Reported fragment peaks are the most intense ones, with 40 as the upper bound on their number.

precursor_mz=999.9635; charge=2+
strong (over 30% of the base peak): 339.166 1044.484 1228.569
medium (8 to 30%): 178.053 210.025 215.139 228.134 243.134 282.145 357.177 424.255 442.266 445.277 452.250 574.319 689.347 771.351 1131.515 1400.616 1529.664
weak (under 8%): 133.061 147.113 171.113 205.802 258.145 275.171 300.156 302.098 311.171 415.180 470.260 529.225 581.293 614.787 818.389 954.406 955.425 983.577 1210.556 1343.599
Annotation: y1+ +K (147.113); y2+ +Q (275.171); y4+ +GI (445.277); y5+ +E (574.319); y6+ +D (689.347); y7+ +E (818.389); y9+ +PE (1044.484); y10+ +S (1131.515); y11+ +P (1228.569); y11++ (614.787); y12+ +D (1343.599); y13+ +G (1400.616); y14+ +E (1529.664); b2+ +EL (243.134); b3+ +G (300.156); b4+ +G (357.177); b5+ +L (470.260); b8+ +EGD (771.351); y2-NH3+ (258.145); y11-H2O+ (1210.556); b3-H2O+ (282.145); b4-H2O+ (339.166); b5-H2O+ (452.250); b6-H2O+ (581.293); a2+ (215.139); a5+ (442.266); LG internal (171.113); LGG internal (228.134); EGD internal (302.098); LEGD internal (415.180)
Sequences that fit:
1. ELGGLEGDPSPEEDEGIQK (confidence 99%)
PTMs: none | Chemical formula: C83H131N21O36 | Backbone bonds with an ion: 15 of 18 | Source protein: Protein canopy homolog 3 (CNPY3, Q9BT09) | Species: Homo sapiens | Residues the ladder does not order: E1-L2, P11-E12, G16-I17

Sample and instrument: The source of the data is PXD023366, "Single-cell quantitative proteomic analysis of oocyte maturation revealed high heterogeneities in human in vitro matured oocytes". The sample comes from Homo sapiens. Experimental condition: material: oocyte (single cell); time: metaphase II; treatment: in vitro maturation. Digested with trypsin. Spectra from Q Exactive HF, fragmentation method HCD.